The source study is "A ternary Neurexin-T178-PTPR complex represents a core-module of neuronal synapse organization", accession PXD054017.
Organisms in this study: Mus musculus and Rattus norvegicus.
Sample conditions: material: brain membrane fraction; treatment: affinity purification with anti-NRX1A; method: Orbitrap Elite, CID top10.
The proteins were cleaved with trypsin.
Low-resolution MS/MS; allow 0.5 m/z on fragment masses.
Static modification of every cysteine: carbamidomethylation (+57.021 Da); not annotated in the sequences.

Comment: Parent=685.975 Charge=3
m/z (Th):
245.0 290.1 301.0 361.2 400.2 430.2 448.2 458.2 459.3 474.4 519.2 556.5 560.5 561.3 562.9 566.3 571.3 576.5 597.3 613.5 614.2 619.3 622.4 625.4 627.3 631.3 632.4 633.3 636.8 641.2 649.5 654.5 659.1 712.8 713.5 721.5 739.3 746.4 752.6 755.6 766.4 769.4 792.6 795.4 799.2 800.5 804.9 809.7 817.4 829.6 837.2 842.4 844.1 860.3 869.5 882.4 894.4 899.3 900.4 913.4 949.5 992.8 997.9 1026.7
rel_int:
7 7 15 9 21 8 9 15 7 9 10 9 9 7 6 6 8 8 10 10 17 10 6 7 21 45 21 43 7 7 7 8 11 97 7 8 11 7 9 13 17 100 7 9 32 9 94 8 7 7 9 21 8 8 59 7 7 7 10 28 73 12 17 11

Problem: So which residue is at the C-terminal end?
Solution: R, arginine.

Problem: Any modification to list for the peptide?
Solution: The answer is no.

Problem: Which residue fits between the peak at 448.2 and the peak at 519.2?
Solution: The interval measures 71.0 and matches alanine (A), residue mass 71.0.

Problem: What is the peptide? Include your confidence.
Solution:
1. ASCEALYSEMDPEERLR: 99%

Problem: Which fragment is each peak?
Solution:
ion	m/z
y12^2	769.4
y11^2	712.8
y13^2	804.9
y15^2	949.5
y14^2	869.5
y10^2	631.3
y15^3	633.3
y6	799.2
y6^2	400.2
b6-18	614.2
b3-18	301.0
y16^2	992.8
b5	519.2
b4	448.2
b7	795.4
b4-18	430.2
b8	882.4
y10-18^2	622.4
b10-18^2	562.9